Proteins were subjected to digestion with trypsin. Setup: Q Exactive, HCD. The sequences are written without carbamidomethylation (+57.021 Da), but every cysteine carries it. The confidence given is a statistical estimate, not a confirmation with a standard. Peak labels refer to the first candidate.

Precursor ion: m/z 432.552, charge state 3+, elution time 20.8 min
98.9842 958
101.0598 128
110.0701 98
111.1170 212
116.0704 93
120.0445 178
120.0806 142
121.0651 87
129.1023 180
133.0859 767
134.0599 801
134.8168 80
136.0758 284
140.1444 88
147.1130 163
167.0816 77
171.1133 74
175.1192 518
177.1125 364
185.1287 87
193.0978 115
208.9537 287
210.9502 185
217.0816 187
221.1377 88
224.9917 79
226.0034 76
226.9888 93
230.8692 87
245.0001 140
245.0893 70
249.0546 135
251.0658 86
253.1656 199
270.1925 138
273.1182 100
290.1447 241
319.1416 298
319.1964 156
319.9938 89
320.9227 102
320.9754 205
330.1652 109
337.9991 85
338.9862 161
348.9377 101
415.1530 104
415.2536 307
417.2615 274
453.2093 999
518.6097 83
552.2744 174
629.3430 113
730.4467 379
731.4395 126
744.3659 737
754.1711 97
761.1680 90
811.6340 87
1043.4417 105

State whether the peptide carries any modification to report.
Negative.

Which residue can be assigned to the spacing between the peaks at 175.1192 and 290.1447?
The gap equals 115.0255 and corresponds to aspartate (D), which has a residue mass of 115.0269.

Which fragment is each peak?
120.0806 imm. F, 136.0758 imm. Y, 175.1192 y(1), 253.1656 b(2)-NH3, 270.1925 b(2), 273.1182 y(2)-NH3, 290.1447 y(2), 417.2615 b(3), 453.2093 y(3), 552.2744 y(4), 629.3430 b(5), 744.3659 b(6)

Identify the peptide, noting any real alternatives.
IRFPDDVYDR (almost certain)

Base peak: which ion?
m/z 453.2093 is identified as y(3), representing the last 3 residues (YDR), charge 1+.